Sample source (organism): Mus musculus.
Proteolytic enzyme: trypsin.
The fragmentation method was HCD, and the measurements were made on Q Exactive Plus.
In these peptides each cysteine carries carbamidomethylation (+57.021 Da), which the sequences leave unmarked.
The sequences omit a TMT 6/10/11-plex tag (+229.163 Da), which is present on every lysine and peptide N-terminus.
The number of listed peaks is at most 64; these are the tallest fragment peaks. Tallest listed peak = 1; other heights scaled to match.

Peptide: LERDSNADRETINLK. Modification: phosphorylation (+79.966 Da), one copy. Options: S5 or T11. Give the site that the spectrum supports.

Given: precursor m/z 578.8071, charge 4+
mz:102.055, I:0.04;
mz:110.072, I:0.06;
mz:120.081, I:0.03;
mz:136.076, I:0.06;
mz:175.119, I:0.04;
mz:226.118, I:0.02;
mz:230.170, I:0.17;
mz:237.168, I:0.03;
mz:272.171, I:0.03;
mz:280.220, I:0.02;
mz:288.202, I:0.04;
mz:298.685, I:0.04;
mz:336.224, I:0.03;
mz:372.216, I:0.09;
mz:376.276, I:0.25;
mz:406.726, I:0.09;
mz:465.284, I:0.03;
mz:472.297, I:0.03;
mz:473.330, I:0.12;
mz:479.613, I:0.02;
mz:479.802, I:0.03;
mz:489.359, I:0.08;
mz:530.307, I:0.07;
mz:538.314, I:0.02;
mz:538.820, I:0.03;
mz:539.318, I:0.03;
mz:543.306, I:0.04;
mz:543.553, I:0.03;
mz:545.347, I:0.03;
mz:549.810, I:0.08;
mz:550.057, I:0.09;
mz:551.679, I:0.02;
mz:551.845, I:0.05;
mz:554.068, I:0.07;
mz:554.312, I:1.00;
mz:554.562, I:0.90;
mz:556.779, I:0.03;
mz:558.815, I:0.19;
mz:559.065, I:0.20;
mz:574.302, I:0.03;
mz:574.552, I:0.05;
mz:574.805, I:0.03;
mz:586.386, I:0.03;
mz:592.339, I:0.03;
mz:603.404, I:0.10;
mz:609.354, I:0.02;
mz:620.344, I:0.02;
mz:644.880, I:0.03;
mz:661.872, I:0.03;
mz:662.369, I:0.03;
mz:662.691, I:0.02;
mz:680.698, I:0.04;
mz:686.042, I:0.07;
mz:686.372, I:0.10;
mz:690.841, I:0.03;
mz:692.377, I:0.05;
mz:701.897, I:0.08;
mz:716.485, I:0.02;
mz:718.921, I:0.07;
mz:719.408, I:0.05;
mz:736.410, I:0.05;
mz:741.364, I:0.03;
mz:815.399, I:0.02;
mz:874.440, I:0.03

The residue carrying it is S5: LERDS(+79.97)NADRETINLK. A fit to y7^2 at 551.845, y9^2 at 644.880 and y10^2 at 701.897 is obtained with S5 and not with T11.

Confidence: 0.99
Annotation:
m/z 376.276: y1 +K
m/z 489.359: y2 +L
m/z 603.404: y3 +N
m/z 716.485: y4 +I
m/z 551.845: y7^2 +RET
m/z 609.354: y8^2 +D
m/z 644.880: y9^2 +A
m/z 701.897: y10^2 +N
m/z 472.297: b2 +LE
m/z 372.216: b4^2 +RD
m/z 465.284: y6-NH3^2
m/z 736.410: y11-H3PO4^2
m/z 406.726: b5-H3PO4^2
m/z 556.779: b8-H3PO4^2
m/z 554.312: precursor-H3PO4^4
m/z 574.302: precursor-H2O^4
m/z 574.552: precursor-NH3^4
m/z 102.055: imm(E)
m/z 230.170: whole tag
m/z 554.562: precursor-H3PO4^4+i
m/z 574.805: precursor-NH3^4+i